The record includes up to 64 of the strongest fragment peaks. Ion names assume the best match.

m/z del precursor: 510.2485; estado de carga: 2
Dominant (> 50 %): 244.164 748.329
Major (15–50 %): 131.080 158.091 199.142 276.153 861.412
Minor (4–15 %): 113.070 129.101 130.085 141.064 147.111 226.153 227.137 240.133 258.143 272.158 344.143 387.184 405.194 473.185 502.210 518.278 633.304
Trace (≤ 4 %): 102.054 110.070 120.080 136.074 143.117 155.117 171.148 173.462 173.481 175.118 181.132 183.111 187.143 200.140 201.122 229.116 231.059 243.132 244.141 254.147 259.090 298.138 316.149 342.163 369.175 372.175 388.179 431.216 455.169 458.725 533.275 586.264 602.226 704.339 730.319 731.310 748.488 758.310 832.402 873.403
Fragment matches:
- y1 +K, 147.111
- y2 +E, 276.153
- y4 +EL, 518.278
- y5 +D, 633.304
- y6 +D, 748.329
- y7 +I, 861.412
- b2 +[Carbamidomethyl]-TI, 272.158
- b3 +D, 387.184
- b4 +D, 502.210
- y1-H2O, 129.101
- y1-NH3, 130.085
- y2-H2O, 258.143
- y6-H2O, 730.319
- y6-NH3, 731.310
- b2-H2O, 254.147
- b3-H2O, 369.175
- a1, 131.080
- a2, 244.164
- ID-CO internal, 201.122
- ID internal, 229.116
- DD internal, 231.059
- EL internal, 243.132
- IDD internal, 344.143
- ELE internal, 372.175
- IDDE internal, 473.185
- imm E, 102.054
Best candidate: [Carbamidomethyl]-TIDDELEK
Confidence: 0.80
Observed mass: 1018.482 Da

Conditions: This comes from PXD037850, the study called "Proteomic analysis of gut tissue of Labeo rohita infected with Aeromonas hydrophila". The biological source of the sample is Labeo rohita. Sample details: material: intestine tissue; treatment: vehicle (PBS injection); time: 48 hours post infection. Digestion of the proteins employed trypsin. The instrument was Orbitrap Fusion, and the fragmentation method was HCD.